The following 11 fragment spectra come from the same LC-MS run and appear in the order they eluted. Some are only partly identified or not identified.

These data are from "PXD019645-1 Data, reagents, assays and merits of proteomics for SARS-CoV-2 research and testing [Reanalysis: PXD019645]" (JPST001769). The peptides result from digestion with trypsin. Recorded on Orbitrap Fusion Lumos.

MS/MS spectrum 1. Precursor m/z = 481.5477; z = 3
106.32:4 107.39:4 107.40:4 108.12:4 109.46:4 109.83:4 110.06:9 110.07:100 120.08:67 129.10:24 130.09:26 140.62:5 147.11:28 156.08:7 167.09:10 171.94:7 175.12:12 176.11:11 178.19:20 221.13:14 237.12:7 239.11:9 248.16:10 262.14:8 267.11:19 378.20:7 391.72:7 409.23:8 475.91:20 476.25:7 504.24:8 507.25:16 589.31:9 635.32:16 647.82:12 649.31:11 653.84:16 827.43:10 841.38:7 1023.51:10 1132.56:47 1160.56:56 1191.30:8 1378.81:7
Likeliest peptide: no reliable match

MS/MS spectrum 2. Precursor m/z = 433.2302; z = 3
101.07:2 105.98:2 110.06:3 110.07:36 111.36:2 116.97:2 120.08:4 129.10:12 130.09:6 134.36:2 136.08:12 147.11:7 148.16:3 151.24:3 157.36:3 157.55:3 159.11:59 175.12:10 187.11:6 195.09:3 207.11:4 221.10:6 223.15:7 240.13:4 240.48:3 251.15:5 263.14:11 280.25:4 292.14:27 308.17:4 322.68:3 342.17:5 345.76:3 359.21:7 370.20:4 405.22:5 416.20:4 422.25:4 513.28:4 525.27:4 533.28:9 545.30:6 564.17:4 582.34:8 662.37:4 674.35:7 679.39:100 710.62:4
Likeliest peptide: HIHHVESVPSR [85%]
Modified residues: none | Monoisotopic mass: 1296.6687 Da | Mass error: +0.0 ppm | Cleavages seen: 6 of 10 | Order not shown by the fragments: H1-I2, S7-V8, P9-S10
What each peak is: 110.07 immonium H; 175.12 y1; 223.15 a2; 251.15 b2; 263.14 b4 2+; 342.17 y3-NH3; 359.21 y3; 370.20 b3-H2O; 525.27 b4; 545.30 y5; 674.35 y6

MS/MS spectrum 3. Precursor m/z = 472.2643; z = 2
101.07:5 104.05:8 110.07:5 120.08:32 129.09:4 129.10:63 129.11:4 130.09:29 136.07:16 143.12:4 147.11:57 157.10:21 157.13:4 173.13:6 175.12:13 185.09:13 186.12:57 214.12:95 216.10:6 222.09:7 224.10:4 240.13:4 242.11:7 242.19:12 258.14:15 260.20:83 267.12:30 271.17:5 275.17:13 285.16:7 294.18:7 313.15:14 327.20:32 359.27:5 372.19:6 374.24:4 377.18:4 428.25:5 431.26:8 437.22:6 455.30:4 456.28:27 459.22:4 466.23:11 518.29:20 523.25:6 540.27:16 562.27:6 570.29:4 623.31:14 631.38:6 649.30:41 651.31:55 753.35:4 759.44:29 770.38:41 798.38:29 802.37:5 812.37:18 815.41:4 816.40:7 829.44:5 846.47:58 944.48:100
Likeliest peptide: PSGAISGVQK [90%]
Modified residues: none | Monoisotopic mass: 942.5134 Da | Mass error: +0.6 ppm | Cleavages seen: 9 of 9 | Order not shown by the fragments: none
What each peak is: 101.07 immonium Q; 129.10 y1-H2O; 130.09 y1-NH3; 147.11 y1; 157.10 a2; 185.09 b2; 214.12 a3; 216.10 int. SGA; 224.10 b3-H2O; 242.11 b3; 258.14 y2-NH3; 275.17 y2; 285.16 a4; 313.15 b4; 372.19 int. SGVQ; 374.24 y3; 431.26 y4; 518.29 y5; 570.29 b7; 631.38 y6; 759.44 y8; 829.44 y9-NH3; 846.47 y9

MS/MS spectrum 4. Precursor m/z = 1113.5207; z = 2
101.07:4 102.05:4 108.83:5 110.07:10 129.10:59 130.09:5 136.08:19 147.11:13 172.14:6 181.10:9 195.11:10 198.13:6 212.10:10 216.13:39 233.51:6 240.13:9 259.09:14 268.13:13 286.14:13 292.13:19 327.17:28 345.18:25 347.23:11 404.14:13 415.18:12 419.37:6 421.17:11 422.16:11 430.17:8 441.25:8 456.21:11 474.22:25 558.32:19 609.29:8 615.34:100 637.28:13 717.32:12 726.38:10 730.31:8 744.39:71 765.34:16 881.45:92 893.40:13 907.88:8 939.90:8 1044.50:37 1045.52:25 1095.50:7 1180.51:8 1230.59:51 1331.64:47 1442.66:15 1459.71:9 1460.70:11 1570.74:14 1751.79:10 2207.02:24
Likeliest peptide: no confident match
Part of the spectrum fits: SKEEYQQTWYHEGPNSLK, charge 2, m/z 1112.52; its peaks: 147.11 y1; 216.13 b2; 345.18 b3; 347.23 y3; 474.22 b4; 558.32 y5; 615.34 y6; 637.28 b5; 744.39 y7; 881.45 y8; 893.40 b7; 1230.59 y10; 1331.64 y11

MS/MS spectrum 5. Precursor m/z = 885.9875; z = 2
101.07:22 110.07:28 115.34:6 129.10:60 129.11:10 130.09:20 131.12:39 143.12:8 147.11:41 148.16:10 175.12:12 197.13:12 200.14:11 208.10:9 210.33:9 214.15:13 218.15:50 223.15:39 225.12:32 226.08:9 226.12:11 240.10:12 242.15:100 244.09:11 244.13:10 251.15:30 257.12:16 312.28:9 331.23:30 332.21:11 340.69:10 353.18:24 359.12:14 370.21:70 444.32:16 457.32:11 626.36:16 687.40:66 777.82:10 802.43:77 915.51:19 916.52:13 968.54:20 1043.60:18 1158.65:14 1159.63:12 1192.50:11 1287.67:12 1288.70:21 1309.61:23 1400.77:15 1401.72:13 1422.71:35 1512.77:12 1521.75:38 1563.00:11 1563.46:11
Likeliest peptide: no confident match

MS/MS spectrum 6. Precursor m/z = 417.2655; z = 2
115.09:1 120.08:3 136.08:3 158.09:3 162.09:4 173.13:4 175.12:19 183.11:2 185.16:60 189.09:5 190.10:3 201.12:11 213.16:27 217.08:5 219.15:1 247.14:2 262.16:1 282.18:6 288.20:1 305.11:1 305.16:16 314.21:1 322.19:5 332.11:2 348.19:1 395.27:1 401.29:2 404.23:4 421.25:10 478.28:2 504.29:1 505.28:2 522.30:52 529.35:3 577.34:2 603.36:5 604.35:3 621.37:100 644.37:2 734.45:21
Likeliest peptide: VLVTVFR [98%]
Modified residues: none | Monoisotopic mass: 832.5171 Da | Mass error: -0.8 ppm | Cleavages seen: 6 of 6 | Order not shown by the fragments: none
What each peak is: 120.08 immonium F; 158.09 y1-NH3; 173.13 int. VT-CO; 175.12 y1; 183.11 int. VT-H2O; 185.16 a2; 201.12 int. VT; 213.16 b2; 219.15 int. VF-CO; 247.14 int. VF; 305.16 y2-NH3; 314.21 int. LVT; 322.19 y2; 348.19 int. TVF; 395.27 b4-H2O; 404.23 y3-NH3; 421.25 y3; 504.29 y4-H2O; 505.28 y4-NH3; 522.30 y4; 603.36 y5-H2O; 604.35 y5-NH3; 621.37 y5; 734.45 y6

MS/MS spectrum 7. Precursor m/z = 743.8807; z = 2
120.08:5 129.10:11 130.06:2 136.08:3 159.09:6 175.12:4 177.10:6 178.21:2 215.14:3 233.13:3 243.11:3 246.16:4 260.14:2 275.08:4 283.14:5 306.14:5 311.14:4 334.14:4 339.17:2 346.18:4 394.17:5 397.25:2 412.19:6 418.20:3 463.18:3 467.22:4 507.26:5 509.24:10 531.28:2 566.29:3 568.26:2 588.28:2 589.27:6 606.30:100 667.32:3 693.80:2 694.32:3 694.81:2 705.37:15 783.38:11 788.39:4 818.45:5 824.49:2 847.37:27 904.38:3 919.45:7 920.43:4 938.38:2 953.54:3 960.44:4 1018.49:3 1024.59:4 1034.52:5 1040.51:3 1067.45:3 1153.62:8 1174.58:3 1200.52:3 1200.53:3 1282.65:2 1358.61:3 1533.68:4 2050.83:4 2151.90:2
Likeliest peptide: no peptide assigned
Part of the spectrum fits: MKPTHTMVNC[+57.0215]WFC[+57.0215]NQDTLVPYGNR, charge 4, m/z 743.09; its peaks: 175.12 y1; 260.14 b2; 346.18 y3; 509.24 y4; 606.30 y5; 705.37 y6; 818.45 y7; 1034.52 y9; 1040.51 b9; 1200.53 b10; 1533.68 b12; 2050.83 b16; 2151.90 b17

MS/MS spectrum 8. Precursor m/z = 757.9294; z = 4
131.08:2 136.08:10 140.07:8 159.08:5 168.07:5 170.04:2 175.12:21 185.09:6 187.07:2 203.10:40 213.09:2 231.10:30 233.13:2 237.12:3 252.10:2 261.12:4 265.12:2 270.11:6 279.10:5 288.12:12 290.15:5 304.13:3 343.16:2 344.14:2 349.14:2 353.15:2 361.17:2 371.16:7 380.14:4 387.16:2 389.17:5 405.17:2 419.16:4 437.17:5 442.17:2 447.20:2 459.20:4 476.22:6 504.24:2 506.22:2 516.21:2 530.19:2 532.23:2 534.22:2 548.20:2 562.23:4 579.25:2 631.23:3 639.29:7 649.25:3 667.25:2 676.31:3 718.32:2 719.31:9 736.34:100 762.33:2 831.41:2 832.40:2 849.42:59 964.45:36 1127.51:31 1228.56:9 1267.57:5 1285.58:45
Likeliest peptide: no confident match

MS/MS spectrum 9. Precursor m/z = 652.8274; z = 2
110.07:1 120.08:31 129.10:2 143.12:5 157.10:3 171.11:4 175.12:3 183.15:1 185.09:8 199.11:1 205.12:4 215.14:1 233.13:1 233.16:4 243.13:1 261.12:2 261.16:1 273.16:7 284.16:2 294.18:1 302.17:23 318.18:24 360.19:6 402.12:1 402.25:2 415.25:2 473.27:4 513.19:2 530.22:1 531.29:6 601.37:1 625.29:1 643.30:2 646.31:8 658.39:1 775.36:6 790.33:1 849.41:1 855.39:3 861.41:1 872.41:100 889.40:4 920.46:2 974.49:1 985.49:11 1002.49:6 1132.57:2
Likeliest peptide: unidentified

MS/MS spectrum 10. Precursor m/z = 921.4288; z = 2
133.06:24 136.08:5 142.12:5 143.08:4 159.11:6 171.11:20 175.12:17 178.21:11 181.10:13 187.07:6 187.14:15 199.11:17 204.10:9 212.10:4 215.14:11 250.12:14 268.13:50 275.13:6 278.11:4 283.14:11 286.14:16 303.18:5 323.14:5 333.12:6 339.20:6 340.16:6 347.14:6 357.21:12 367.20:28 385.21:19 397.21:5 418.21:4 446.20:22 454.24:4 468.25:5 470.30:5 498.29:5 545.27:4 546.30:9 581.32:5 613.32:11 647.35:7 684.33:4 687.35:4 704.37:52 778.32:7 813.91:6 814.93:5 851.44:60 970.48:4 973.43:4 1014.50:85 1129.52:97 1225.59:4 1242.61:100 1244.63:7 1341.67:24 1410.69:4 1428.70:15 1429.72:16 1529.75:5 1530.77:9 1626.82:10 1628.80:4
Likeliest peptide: unidentified

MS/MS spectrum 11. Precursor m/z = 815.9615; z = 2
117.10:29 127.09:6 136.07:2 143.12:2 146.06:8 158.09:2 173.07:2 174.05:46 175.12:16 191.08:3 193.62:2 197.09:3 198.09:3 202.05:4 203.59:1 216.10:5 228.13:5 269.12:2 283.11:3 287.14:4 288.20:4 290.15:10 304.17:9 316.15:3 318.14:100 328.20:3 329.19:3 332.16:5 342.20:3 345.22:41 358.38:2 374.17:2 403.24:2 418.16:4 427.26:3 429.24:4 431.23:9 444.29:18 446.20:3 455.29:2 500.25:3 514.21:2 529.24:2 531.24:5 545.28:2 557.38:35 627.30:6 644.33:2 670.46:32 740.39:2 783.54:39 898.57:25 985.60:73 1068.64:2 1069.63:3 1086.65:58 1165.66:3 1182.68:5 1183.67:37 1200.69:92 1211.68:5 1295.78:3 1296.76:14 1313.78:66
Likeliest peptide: unassigned